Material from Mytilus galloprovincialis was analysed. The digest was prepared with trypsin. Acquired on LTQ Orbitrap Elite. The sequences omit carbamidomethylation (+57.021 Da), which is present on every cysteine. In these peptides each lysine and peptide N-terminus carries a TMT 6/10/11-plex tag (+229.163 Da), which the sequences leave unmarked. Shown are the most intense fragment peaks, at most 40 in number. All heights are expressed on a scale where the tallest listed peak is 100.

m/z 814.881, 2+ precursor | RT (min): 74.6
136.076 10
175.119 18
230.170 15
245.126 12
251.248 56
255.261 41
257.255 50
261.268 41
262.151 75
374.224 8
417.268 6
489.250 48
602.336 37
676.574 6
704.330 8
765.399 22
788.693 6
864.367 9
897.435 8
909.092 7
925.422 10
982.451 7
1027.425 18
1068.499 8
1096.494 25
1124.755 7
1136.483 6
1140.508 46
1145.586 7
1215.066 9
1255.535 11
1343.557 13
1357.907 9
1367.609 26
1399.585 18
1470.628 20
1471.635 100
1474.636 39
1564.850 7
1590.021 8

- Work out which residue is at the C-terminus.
  R (arginine).

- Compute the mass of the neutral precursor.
  From (m/z − 1.00728) × 2 we get 1627.747 Da.

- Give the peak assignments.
  175.119	y1
262.151	y2
704.330	y7
864.367	y8
1027.425	y9
1140.508	y10
1255.535	y11
374.224	b2
489.250	b3
602.336	b4
765.399	b5
925.422	b6
982.451	b7
1096.494	b8
1367.609	b11
245.126	y2-NH3
897.435	a6
1068.499	a8
136.076	imm Y
230.170	intact tag

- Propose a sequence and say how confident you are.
  GSDIYCGNVGDSR (0.99)

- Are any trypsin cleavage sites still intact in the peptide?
  It has none.

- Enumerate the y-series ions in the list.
  y1, y2, y7, y8, y9, y10 and y11.

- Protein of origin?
  protein-serine/threonine phosphatase (MGAL_10B065478, A0A8B6DY44), residues 126 to 138.